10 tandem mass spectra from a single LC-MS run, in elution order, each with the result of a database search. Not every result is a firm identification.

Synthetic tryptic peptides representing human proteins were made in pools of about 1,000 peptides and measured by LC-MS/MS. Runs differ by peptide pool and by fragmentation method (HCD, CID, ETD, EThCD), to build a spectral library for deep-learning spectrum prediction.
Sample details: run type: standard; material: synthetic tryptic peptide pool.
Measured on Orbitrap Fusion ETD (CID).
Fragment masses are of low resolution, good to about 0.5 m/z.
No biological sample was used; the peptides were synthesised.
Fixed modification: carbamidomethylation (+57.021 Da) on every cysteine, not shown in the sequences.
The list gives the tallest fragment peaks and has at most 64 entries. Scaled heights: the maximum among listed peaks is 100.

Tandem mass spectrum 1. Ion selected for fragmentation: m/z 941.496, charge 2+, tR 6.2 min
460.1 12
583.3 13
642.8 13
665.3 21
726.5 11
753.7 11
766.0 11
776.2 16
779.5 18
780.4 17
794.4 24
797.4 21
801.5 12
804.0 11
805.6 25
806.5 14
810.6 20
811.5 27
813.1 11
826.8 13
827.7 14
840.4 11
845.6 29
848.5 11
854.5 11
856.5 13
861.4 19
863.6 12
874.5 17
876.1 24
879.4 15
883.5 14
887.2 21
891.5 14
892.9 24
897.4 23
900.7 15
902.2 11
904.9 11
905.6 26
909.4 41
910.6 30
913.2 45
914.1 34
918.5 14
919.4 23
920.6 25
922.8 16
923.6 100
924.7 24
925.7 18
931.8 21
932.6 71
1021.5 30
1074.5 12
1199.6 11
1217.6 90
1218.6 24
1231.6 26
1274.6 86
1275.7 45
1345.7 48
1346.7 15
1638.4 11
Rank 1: FFLEAGPVTSLLM(+15.99)SPEK
Confidence: highly likely, 85%
Theoretical neutral mass: 1880.9594 Da
Peak identities:
mz,ion
665.3,b6+
794.4,y15++
861.4,b8+
920.6,y8+
932.6,parent-H2O++
1021.5,y9+
1217.6,y11+
1218.6,y11+ iso1
1274.6,y12+
1345.7,y13+
1346.7,y13+ iso1

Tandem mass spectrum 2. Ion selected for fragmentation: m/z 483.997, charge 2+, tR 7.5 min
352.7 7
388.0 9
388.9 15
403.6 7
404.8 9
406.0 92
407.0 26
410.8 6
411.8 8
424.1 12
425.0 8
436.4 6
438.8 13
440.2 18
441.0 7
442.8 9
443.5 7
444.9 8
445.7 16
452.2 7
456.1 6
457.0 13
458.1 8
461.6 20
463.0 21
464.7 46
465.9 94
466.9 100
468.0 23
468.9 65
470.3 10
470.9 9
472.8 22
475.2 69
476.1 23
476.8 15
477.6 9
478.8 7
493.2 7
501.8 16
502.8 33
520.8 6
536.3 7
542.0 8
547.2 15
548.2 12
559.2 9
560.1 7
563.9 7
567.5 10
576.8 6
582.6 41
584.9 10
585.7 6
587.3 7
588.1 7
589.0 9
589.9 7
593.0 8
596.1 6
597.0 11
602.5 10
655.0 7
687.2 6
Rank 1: no reliable match

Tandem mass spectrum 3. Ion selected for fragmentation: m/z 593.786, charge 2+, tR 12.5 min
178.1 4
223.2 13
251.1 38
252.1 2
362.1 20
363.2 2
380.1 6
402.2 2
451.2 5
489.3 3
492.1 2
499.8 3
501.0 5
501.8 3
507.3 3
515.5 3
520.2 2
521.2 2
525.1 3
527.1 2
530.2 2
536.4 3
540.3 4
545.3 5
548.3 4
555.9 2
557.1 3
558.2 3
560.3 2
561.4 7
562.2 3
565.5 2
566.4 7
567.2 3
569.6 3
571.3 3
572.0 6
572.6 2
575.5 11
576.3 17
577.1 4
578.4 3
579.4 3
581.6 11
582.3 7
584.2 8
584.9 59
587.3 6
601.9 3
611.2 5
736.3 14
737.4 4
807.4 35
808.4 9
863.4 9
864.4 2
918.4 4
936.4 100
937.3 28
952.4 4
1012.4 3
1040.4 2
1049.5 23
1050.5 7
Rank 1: HLEACSSVQR
Confidence: almost certain, 99%
Theoretical neutral mass: 1185.5561 Da
Peak identities:
mz,ion
223.2,a2+
251.1,b2+
362.1,b3-H2O+
380.1,b3+
402.2,y3+
451.2,b4+
489.3,y4+
576.3,y5+
577.1,y5+ iso1
584.9,parent-H2O++
611.2,b5+
736.3,y6+
737.4,y6+ iso1
807.4,y7+
808.4,y7+ iso1
918.4,y8-H2O+
936.4,y8+
937.3,y8+ iso1
1012.4,b9+
1049.5,y9+
1050.5,y9+ iso1

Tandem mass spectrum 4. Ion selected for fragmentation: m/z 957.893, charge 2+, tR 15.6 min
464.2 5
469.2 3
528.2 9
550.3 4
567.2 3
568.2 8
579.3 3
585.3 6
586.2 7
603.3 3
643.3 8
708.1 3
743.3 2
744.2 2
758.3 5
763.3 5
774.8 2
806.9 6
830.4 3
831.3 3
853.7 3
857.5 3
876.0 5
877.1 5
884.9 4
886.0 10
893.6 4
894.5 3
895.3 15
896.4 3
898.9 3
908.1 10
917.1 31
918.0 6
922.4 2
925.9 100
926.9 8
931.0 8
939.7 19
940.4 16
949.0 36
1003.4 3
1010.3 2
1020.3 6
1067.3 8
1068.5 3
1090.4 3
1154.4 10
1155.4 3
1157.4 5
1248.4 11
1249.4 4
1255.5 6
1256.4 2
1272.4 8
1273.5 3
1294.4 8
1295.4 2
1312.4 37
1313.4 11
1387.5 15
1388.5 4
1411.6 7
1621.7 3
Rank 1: GSGTSNVGTSGDHDDSFM(+15.99)K
Confidence: almost certain, 99%
Theoretical neutral mass: 1913.7697 Da
Peak identities:
mz,ion
528.2,y4+
585.3,b7-H2O+
586.2,b7-NH3+
603.3,b7+
743.3,b9-H2O+
744.2,b9-NH3+
758.3,y6+
763.3,y14++
806.9,y15++
830.4,b10-H2O+
831.3,b10-NH3+
857.5,y16++
886.0,y17++
895.3,y7+
896.4,y7+ iso1
949.0,parent-H2O++
1003.4,b12-NH3+
1010.3,y8+
1020.3,b12+
1067.3,y9+
1068.5,y9+ iso1
1154.4,y10+
1155.4,y10+ iso1
1157.4,b13+
1272.4,b14+
1273.5,b14+ iso1
1294.4,y12-H2O+
1312.4,y12+
1313.4,y12+ iso1
1387.5,b15+
1388.5,b15+ iso1
1411.6,y13+
1621.7,b17+

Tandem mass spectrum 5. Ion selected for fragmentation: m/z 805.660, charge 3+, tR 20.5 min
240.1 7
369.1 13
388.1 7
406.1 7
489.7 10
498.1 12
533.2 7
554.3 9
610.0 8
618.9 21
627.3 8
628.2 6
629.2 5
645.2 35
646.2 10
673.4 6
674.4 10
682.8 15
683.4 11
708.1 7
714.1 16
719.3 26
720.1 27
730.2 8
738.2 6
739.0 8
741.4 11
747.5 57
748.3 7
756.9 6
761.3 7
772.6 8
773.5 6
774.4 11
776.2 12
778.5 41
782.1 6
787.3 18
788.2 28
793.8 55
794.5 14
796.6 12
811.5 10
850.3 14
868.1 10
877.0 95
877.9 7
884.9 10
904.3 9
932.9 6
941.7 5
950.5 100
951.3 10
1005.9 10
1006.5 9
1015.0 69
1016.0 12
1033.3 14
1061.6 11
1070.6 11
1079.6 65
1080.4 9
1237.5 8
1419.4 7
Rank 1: EQEEM(+15.99)MQEQEEKMGEQEEK
Confidence: more likely than not, 65%
Alternative assignments: EQEEMM(+15.99)QEQEEKMGEQEEK [less likely, 35%]
Peak identities (top candidate):
mz,ion
240.1,b2-H2O+
369.1,b3-H2O+
388.1,y3-NH3+
489.7,y8++
498.1,b4-H2O+
533.2,y4+
554.3,y9++
618.9,y10++
645.2,b5-H2O+ or y5-NH3+
682.8,y11++
719.3,y6+
720.1,y17+++
738.2,y12-H2O++
747.5,y12++
774.4,b12-H2O++
776.2,b6-H2O+
794.5,b6+
811.5,y13++
850.3,y7+
877.0,y14++
904.3,b7-H2O+
932.9,b15-H2O++
950.5,y15++
1005.9,b16++ or y16-H2O++
1015.0,y16++
1033.3,b8-H2O+
1061.6,b17-H2O++
1070.6,b17++ or y17-H2O++
1079.6,y17++
1419.4,b11-H2O+

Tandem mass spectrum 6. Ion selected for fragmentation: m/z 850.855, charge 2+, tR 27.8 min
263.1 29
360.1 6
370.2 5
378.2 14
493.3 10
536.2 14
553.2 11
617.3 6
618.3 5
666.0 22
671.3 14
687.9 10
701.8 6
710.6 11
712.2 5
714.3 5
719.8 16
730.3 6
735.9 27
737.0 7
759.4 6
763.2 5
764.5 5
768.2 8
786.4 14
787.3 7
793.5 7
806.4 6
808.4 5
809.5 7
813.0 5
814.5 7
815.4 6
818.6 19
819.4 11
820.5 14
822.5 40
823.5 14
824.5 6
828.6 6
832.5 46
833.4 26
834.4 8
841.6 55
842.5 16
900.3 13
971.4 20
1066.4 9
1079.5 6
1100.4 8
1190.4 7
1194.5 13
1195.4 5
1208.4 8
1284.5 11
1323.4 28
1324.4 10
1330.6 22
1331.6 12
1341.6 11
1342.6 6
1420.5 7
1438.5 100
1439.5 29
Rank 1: no confident match

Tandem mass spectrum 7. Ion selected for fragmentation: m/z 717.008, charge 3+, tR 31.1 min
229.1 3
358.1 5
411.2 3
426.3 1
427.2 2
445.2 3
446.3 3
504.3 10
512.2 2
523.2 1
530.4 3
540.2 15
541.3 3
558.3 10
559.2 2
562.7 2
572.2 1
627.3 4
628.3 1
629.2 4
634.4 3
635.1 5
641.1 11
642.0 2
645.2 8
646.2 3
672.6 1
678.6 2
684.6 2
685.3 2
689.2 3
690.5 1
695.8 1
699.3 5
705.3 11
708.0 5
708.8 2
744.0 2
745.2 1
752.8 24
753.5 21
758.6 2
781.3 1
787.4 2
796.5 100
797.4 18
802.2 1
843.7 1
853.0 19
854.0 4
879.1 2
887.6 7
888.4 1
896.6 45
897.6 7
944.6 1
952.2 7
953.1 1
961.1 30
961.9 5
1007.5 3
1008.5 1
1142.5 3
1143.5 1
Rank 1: DLESLSPREDPEM(+15.99)STALSR
Confidence: almost certain, 99%
Theoretical neutral mass: 2148.0005 Da
Peak identities:
mz,ion
229.1,b2+
358.1,b3+
427.2,b4-H2O+
445.2,b4+
504.3,y9++
540.2,b5-H2O+
541.3,b5-H2O+ iso1
558.3,b5+
559.2,b5+ iso1
627.3,b6-H2O+
628.3,b6-H2O+ iso1
634.4,y6+
641.1,y17+++
645.2,b6+
646.2,b6+ iso1
752.8,y13++
758.6,b13++
796.5,y14++
853.0,y15++
896.6,y16++
961.1,y17++
1007.5,y9+
1008.5,y9+ iso1
1142.5,b10+
1143.5,b10+ iso1

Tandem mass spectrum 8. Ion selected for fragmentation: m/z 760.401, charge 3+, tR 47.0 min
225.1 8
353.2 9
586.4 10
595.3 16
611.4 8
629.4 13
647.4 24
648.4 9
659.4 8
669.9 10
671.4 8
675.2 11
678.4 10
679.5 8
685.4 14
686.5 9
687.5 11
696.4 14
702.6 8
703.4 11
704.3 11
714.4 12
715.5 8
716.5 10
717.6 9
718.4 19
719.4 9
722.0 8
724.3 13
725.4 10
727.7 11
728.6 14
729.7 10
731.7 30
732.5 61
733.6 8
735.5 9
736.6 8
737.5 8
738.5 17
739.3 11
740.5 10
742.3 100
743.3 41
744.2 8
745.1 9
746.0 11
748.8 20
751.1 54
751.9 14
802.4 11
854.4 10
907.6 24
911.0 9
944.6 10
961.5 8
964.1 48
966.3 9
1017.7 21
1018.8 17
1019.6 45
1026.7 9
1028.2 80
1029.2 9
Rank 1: SHQIEELEQQIEKLQAEVK
Confidence: almost certain, 99%
Theoretical neutral mass: 2278.1805 Da
Peak identities:
mz,ion
225.1,b2+
353.2,b3+
595.3,b5+
687.5,y6+
722.0,y12++
724.3,b6+
907.6,y15++
944.6,y8+
964.1,y16++
1017.7,b17++
1028.2,y17++

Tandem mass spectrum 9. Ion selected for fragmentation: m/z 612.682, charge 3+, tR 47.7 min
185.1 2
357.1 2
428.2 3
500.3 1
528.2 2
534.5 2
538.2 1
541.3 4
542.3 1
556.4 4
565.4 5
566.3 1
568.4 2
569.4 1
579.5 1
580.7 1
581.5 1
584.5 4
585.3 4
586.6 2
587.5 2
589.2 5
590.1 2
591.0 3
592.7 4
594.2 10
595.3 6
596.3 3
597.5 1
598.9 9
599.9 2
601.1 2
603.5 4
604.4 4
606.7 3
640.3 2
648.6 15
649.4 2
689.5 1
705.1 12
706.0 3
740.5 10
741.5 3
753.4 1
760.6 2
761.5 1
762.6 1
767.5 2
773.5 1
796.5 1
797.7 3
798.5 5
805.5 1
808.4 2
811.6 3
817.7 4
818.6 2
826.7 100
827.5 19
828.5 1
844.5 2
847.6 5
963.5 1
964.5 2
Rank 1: unassigned

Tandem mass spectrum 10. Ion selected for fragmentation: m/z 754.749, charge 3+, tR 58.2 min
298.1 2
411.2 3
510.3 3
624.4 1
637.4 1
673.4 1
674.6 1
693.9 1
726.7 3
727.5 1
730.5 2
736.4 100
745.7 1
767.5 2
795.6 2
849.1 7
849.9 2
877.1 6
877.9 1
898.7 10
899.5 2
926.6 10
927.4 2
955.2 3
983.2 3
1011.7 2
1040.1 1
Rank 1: no peptide assigned